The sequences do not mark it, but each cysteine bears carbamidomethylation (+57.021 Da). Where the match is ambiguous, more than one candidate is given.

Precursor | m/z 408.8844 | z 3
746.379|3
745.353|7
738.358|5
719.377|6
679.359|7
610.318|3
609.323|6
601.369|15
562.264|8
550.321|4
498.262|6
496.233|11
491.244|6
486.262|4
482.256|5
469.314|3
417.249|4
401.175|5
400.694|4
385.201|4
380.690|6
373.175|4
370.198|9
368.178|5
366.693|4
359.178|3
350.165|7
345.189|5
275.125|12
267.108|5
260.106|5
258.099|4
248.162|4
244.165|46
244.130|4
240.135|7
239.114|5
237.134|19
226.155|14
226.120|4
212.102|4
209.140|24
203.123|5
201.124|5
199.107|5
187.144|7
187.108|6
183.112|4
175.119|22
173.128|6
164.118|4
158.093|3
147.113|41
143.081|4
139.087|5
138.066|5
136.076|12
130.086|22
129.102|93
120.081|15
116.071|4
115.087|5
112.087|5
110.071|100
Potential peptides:
  HVMQLEKDPK: 99%
Molecular formula: C53H89N15O16S
Bond coverage: 6 of 9
Organism: Mus musculus
Fragment annotation: {"Imm-H": 110.071, "y1-H2O": 129.102, "y1-NH3": 130.086, "y1": 147.113, "a2": 209.140, "y2-H2O": 226.155, "b2": 237.134, "KD internal": 244.130, "y2": 244.165, "MQ internal": 260.106, "b3-H2O": 350.165, "b3": 368.178, "b8^2": 491.244, "b4": 496.233, "b6": 738.358}

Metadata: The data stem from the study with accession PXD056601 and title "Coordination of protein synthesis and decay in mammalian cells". Species of origin: Mus musculus. The digesting enzyme was trypsin. MS/MS on Orbitrap Exploris 480, fragmentation by HCD.